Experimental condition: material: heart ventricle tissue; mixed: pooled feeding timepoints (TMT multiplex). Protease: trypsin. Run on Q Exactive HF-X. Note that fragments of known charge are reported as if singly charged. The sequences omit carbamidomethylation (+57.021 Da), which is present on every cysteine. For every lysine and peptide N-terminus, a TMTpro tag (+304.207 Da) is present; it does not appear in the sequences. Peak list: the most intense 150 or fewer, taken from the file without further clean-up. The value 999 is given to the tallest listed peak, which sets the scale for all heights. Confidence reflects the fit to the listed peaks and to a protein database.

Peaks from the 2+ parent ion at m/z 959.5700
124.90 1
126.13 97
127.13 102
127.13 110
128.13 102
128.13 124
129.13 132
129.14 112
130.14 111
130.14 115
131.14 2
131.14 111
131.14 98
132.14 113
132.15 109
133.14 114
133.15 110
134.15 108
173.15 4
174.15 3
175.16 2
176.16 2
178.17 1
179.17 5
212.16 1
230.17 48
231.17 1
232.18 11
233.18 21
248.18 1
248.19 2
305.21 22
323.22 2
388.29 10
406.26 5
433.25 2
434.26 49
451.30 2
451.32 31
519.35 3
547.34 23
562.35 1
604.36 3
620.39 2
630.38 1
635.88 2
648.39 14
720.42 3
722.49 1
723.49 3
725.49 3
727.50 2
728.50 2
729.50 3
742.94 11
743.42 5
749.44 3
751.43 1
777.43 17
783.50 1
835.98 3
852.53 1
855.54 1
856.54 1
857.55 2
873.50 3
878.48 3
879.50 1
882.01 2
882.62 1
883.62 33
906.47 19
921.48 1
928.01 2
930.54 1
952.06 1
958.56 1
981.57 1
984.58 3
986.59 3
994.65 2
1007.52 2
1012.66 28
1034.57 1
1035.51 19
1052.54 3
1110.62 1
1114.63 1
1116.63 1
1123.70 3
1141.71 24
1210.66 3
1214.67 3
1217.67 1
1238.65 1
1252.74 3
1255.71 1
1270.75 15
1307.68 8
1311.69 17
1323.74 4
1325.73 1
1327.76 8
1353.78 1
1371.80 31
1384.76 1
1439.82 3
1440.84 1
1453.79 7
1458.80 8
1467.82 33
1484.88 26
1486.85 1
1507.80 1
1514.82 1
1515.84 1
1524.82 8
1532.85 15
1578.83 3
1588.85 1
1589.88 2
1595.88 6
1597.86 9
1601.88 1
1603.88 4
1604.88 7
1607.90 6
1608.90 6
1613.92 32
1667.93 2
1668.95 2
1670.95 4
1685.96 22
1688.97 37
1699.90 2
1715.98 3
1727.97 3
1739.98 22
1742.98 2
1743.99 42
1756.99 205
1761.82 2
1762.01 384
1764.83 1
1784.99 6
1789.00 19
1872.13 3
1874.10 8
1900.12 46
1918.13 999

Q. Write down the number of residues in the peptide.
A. Number of residues: 8.

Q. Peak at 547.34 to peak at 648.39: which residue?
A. Observed difference: 101.05. Matching residue: threonine (T). Residue mass: 101.05.

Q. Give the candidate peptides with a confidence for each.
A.
1. ELTEEEKK - 0.99

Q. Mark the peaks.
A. 451.32 -> y1 +K, 883.62 -> y2 +K, 1012.66 -> y3 +E, 1141.71 -> y4 +E, 1270.75 -> y5 +E, 635.88 -> y5 2+, 1371.80 -> y6 +T, 1484.88 -> y7 +L, 742.94 -> y7 2+, 434.26 -> b1 +E, 547.34 -> b2 +L, 648.39 -> b3 +T, 777.43 -> b4 +E, 906.47 -> b5 +E, 1035.51 -> b6 +E, 1467.82 -> b7 +K, 994.65 -> y3-H2O, 1123.70 -> y4-H2O, 562.35 -> y4-H2O 2+, 1252.74 -> y5-H2O, 1353.78 -> y6-H2O, 630.38 -> b3-H2O, 406.26 -> a1, 519.35 -> a2, 620.39 -> a3, 749.44 -> a4, 878.48 -> a5, 1007.52 -> a6, 1439.82 -> a7, 1918.13 -> parent, 305.21 -> whole tag, 126.13 -> tag reporter, 127.13 -> tag reporter, 127.13 -> tag reporter, 128.13 -> tag reporter, 128.13 -> tag reporter, 129.13 -> tag reporter, 129.14 -> tag reporter, 130.14 -> tag reporter, 130.14 -> tag reporter, 131.14 -> tag reporter, 131.14 -> tag reporter, 131.14 -> tag reporter, 132.14 -> tag reporter, 132.15 -> tag reporter, 133.14 -> tag reporter, 133.15 -> tag reporter, 134.15 -> tag reporter